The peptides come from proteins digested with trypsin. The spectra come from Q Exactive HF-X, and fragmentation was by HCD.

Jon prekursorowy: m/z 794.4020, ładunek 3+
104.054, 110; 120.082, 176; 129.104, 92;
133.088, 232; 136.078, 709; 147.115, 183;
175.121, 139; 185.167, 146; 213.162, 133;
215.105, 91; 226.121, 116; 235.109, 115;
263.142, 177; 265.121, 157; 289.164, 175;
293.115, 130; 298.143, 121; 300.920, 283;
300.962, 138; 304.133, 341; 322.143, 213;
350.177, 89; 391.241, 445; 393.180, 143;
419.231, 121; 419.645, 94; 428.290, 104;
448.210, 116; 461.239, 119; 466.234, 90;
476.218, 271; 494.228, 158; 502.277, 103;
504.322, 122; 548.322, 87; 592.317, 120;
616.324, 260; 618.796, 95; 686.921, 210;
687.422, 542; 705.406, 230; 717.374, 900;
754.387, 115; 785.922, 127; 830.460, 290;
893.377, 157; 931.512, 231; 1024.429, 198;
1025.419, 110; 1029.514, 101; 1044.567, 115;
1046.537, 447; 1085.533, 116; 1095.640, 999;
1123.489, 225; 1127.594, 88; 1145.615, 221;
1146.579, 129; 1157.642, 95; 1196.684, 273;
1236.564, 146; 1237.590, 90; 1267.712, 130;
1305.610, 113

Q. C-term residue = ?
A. Arginine, i.e. R.

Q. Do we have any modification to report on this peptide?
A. None.

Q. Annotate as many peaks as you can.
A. y1 175.121, y2 289.164, y4 502.277, y5 616.324, y6 717.374, y7 830.460, y8 931.512, y9 1046.537, y10 1145.615, b2 293.115, b9 893.377, b10 1024.429, b11 1123.489, b12 1236.564, y6-H2O++ 350.177, y9-NH3 1029.514, y10-H2O 1127.594, a2 265.121, a3 322.143, imm(M) 104.054, imm(F) 120.082, imm(Y) 136.078

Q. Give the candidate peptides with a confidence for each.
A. YEGFGPNGAMVIVDTLTNNVNR, probability 99%

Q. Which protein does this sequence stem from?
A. Probable transcriptional regulatory protein BTBSAS_20171 (BTBSAS_20171, A0A2X0RQ60, Brochothrix thermosphacta), residues 84 to 105 (shared; other genes: 1).

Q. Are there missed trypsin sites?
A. The peptide contains none.

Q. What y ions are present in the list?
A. y1, y2, y4, y5, y6, y7, y8, y9 and y10.

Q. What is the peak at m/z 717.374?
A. The peak at m/z 717.374 belongs to y6, i.e. the last 6 residues (TNNVNR), charge 1+.